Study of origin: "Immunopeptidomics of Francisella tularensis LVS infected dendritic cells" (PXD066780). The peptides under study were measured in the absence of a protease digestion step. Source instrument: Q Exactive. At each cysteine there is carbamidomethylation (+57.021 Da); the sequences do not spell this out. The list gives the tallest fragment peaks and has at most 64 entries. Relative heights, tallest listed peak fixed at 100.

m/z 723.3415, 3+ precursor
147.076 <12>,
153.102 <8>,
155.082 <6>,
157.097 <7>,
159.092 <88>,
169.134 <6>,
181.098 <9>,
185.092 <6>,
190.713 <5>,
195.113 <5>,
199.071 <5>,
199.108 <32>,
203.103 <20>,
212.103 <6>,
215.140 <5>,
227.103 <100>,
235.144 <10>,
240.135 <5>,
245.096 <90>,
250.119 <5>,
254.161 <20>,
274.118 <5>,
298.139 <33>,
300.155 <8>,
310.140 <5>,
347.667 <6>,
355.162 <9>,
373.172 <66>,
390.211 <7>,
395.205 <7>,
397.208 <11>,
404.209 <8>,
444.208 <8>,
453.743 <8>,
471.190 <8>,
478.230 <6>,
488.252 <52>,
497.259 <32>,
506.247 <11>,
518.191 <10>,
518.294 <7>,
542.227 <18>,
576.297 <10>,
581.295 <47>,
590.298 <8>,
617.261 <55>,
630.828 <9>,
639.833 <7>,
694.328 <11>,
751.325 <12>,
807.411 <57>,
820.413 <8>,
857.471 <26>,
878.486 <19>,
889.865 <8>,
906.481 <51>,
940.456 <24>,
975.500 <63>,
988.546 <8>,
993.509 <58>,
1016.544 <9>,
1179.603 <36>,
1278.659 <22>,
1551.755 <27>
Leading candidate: RPHDTSLVSWVGSEPM[Oxidation]PEAG (0.99)
Modifications: oxidation on M16 | Molecular formula: C93H142N26O32S | Matched intensity: 78% | Backbone bonds with an ion: 11 of 19 | Taxon: Mus musculus
Fragment annotation: internal EP = 227.10; internal PM[Oxidation] = 245.10; imm W = 159.09; y4 = 373.17; b9-H2O = 975.50; b9 = 993.51; b7 = 807.41; y6 = 617.26; b9-H2O++ = 488.25; b8 = 906.48; b10-H2O++ = 581.30; internal PEA = 298.14; b9++ = 497.26; internal EP-CO = 199.11; b14 = 1551.76; b11 = 1278.66; b2 = 254.16; a8 = 878.49; internal PM[Oxidation]PEA = 542.23; y2 = 147.08; b4 = 506.25; b6 = 694.33; b11-H2O++ = 630.83; y4-H2O = 355.16; b8++ = 453.74; b7++ = 404.21; internal EPM[Oxidation]P = 471.19; b10++ = 590.30; b11++ = 639.83; internal VG = 157.10; b7-H2O++ = 395.21; b6++ = 347.67; internal SW = 274.12